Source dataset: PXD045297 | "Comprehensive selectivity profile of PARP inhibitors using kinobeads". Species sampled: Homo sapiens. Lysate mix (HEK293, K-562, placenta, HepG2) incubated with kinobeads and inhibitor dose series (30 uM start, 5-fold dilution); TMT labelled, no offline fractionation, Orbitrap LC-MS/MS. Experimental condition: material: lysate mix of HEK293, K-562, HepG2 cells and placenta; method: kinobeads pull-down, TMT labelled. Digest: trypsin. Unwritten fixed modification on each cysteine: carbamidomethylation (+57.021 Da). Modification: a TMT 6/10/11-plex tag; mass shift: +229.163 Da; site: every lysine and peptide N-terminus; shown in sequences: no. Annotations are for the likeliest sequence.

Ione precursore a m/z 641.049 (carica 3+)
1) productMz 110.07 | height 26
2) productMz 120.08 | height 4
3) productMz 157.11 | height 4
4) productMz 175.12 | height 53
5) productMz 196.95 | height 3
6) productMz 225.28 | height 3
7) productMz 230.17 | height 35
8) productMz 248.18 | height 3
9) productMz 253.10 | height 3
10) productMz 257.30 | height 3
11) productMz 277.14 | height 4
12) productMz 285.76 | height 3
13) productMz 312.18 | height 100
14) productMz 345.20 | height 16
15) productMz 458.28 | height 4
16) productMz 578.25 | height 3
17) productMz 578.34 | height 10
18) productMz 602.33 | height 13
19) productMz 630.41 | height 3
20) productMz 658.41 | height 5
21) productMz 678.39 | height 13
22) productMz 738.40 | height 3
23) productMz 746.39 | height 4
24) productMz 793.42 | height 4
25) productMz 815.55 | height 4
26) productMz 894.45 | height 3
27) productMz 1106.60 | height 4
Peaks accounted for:
| m/z | ion |
|---|---|
| 175.12 | y1 +R |
| 312.18 | y2 +H |
| 1106.60 | y9 |
| 345.20 | b1 +D |
| 458.28 | b2 +L |
| 815.55 | b3 +K |
| 578.34 | b6^2 +PEN |
| 157.11 | y1-18 |
| 110.07 | imm. H |
| 230.17 | whole tag |
Assignment: DLKPENLILDHR (99%)
Modified residues: only the fixed ones; Chemical formula: C80[13C]8H147N21[15N]2O24; Explained intensity: 77%; Backbone bonds with an ion: 6 of 11; Protein: cGMP-dependent protein kinase 1 (PRKG1, Q13976); Location: 484-495; Precursor neutral mass: 1920.125 Da